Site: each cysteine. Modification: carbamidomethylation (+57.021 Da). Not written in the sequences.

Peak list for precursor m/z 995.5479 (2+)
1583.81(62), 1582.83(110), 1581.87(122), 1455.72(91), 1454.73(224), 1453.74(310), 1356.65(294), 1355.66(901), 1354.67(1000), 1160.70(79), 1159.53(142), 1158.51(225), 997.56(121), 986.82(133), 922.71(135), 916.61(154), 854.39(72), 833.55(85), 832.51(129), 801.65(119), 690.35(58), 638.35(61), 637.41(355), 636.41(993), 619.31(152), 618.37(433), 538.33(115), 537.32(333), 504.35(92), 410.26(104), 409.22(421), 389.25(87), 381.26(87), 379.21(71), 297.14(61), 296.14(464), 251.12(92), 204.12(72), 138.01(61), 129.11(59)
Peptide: SAHLKVPVPEEISVDLEK
Confidence: 0.99
Alternatives: -
Modifications: none
Formula: C89H148N22O29
Matched intensity: 85%
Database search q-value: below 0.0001
From protein: Rho guanine nucleotide exchange factor 12 (Arhgef12, Q8R4H2)
Taxon: Mus musculus
Measured neutral mass: 1989.081 Da
Peak annotations: 129.11 y1-H2O, 296.14 b3, 381.26 a4, 389.25 y3, 409.22 b4, 410.26 b4 iso1, 504.35 y4, 537.32 b5, 538.33 b5 iso1, 618.37 b6-H2O, 636.41 b6, 637.41 b6 iso1, 690.35 y6, 801.65 b15++, 832.51 b8, 833.55 b8 iso1, 916.61 y16++, 922.71 b17++, 986.82 prec-H2O++, 1158.51 y10, 1159.53 y10 iso1, 1354.67 y12, 1355.66 y12 iso1, 1453.74 y13, 1454.73 y13 iso1, 1581.87 y14, 1582.83 y14 iso1

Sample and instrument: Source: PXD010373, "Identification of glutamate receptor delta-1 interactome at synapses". The sample comes from Mus musculus. The sample: strain: Swiss; material: brain synaptic membrane fraction; time: postnatal day 15; extract: immunoprecipitation, on-bead tryptic digest. Protease used: trypsin. Which instrument and fragmentation? Orbitrap Fusion Lumos and HCD. MS2 resolution: low (0.5 m/z tolerance).